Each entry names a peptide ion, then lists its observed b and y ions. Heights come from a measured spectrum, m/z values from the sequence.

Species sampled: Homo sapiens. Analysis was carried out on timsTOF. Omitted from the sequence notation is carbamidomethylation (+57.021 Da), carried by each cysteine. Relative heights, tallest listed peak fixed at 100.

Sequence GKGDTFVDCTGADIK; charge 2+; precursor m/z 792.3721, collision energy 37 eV
260.197 79 y(2)
358.172 47 b(4)
446.261 51 y(4)
459.220 77 b(5)
503.282 100 y(5)
604.330 51 y(6)
606.288 72 b(6)
705.357 67 b(7)
764.361 60 y(7)
820.384 36 b(8)
879.388 35 y(8)
978.456 76 y(9)
1081.462 67 b(10)
1125.525 53 y(10)
1138.483 75 b(11)
1209.521 34 b(12)
1226.572 43 y(11)
1324.547 57 b(13)
1398.621 47 y(13)
1437.631 36 b(14)

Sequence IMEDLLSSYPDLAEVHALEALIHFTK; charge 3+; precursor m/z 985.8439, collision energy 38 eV
395.229 50 y(3)
489.201 100 b(4)
602.285 73 b(5)
715.370 83 b(6)
802.401 56 b(7)
889.434 60 b(8)
903.991 55 y(16)^2
952.517 97 y(17)^2
1034.049 79 y(18)^2
1052.497 68 b(9)
1071.620 40 y(9)
1077.565 59 y(19)^2
1121.081 79 y(20)^2
1142.657 44 y(10)
1177.623 71 y(21)^2
1212.622 74 b(22)^2
1234.165 34 y(22)^2
1291.679 64 y(23)^2
1356.200 19 y(24)^2

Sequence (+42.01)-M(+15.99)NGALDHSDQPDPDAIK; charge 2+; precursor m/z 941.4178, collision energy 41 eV
331.234 81 y(3)
432.155 73 b(4)
543.314 64 y(5)
545.239 22 b(5)
755.393 64 y(7)
797.325 90 b(7)
883.452 53 y(8)
998.479 100 y(9)
999.384 73 b(9)
1085.511 63 y(10)
1127.442 34 b(10)
1222.570 29 y(11)
1339.522 46 b(12)

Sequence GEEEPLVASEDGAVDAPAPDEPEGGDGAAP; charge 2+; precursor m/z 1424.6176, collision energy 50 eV
445.157 57 b(4)
544.236 33 y(7)
655.293 93 b(6)
754.362 100 b(7)
770.332 61 y(9)
825.399 44 b(8)
899.374 30 y(10)
912.431 54 b(9)
1014.401 64 y(11)
1111.454 55 y(12)
1156.500 47 b(11)
1213.522 37 b(12)
1279.544 39 y(14)
1284.559 52 b(13)
1350.581 84 y(15)
1383.627 75 b(14)
1465.608 66 y(16)
1498.654 47 b(15)
1569.692 75 b(16)

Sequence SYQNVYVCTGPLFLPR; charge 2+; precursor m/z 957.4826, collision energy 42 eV
272.172 77 y(2)
379.161 100 b(3)
385.256 52 y(3)
532.324 41 y(4)
592.273 70 b(5)
742.461 21 y(6)
755.336 76 b(6)
799.482 22 y(7)
854.404 74 b(7)
900.530 29 y(8)
1060.561 44 y(9)
1159.629 38 y(10)
1322.693 34 y(11)
1421.761 23 y(12)
1529.709 26 b(13)

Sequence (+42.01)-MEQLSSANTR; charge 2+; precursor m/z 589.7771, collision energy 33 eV
303.101 12 b(2)
390.210 15 y(3)
431.159 17 b(3)
461.247 13 y(4)
544.244 7 b(4)
548.279 19 y(5)
631.276 4 b(5)
635.311 100 y(6)
748.395 53 y(7)
876.453 7 y(8)
1005.496 8 y(9)

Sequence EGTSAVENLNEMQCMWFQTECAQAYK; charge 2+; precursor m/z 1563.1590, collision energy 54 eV
310.176 68 y(2)
509.272 59 y(4)
545.257 39 b(6)
740.340 42 y(6)
788.342 44 b(8)
901.426 26 b(9)
1015.469 42 b(10)
1098.488 53 y(9)
1144.512 56 b(11)
1245.557 33 y(10)
1275.552 24 b(12)
1403.611 23 b(13)
1562.677 39 y(12)
1563.641 100 b(14)
1694.682 26 b(15)

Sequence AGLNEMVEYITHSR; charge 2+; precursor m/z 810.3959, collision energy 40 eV
242.150 25 b(3)
262.151 27 y(2)
356.193 34 b(4)
399.210 19 y(3)
485.235 49 b(5)
500.258 100 y(4)
613.342 28 y(5)
616.276 47 b(6)
715.344 18 b(7)
776.405 30 y(6)
844.387 10 b(8)
905.448 70 y(7)
1004.516 76 y(8)
1007.450 23 b(9)
1120.534 13 b(10)
1135.556 16 y(9)
1264.599 17 y(10)
1358.641 9 b(12)
1378.642 10 y(11)

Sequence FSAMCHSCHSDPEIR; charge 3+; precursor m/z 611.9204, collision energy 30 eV
507.227 85 y(8)^2
514.298 53 y(4)
629.325 24 y(5)
699.288 35 y(11)^2
800.327 87 y(13)^2
821.307 45 b(7)
843.843 100 y(14)^2
1237.538 26 y(10)